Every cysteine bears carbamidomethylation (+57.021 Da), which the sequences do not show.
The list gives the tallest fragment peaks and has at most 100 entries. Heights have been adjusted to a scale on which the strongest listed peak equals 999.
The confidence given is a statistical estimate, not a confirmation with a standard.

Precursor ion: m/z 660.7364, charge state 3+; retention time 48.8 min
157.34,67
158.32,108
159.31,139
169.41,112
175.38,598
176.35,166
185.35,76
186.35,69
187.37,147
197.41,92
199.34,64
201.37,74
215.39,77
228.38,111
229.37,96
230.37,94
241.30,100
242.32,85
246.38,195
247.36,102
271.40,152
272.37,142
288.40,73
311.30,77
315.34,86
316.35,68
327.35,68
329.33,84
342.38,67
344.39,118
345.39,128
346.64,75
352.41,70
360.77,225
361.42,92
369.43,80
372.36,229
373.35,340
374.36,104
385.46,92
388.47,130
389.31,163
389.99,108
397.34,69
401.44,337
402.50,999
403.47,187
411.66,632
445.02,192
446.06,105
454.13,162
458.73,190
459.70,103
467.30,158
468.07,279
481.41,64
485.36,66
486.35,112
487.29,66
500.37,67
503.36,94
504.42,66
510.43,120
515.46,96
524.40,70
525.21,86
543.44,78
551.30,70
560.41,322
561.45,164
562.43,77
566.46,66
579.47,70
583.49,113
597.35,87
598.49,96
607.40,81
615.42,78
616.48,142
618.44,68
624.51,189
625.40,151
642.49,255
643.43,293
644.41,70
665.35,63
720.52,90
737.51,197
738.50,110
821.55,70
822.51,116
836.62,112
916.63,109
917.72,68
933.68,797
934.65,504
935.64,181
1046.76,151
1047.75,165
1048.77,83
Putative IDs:
- KLNNIHTILPVLNHVVR (almost certain)
Mods: none; Precursor mass error: +4.1 ppm; Share of listed intensity explained: 32%; Bonds covered: 11 of 16; Protein match: Chaperonin HSP60, mitochondrial (HSP60, Q37683); Location: 233-249; Measured neutral mass: 1979.187 Da; Order not shown by the fragments: K1-I5
Matched peaks:
y1+: 175.38
y3++: 187.37
b6++: 360.77
y6++: 369.43
y3+: 373.35
y3+ M+1: 374.36
b7++: 411.66
b8++: 468.07
y4+: 510.43
b5-NH3+: 566.46
b5+: 583.49
y5-NH3+: 607.40
y5+: 624.51
b6+: 720.52
y6+: 737.51
y6+ M+1: 738.50
b7+: 821.55
y7+: 836.62
b8-H2O+ or y8-NH3+: 916.63
y8+: 933.68
y9+: 1046.76
b9+: 1047.75
b9+ M+1: 1048.77

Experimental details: The sample under study is from Trypanosoma brucei. Sample details: strain: procyclic form 29-13; material: mitochondrial extract; extract: streptavidin pulldown of biotinylated proteins; genotype: RESC8-TurboID, RESC14 RNAi. For digestion, trypsin was used. The instrument in this experiment was Orbitrap Fusion Lumos; ions were fragmented by HCD. Fragments were measured at unit resolution, so match them within 0.5 m/z.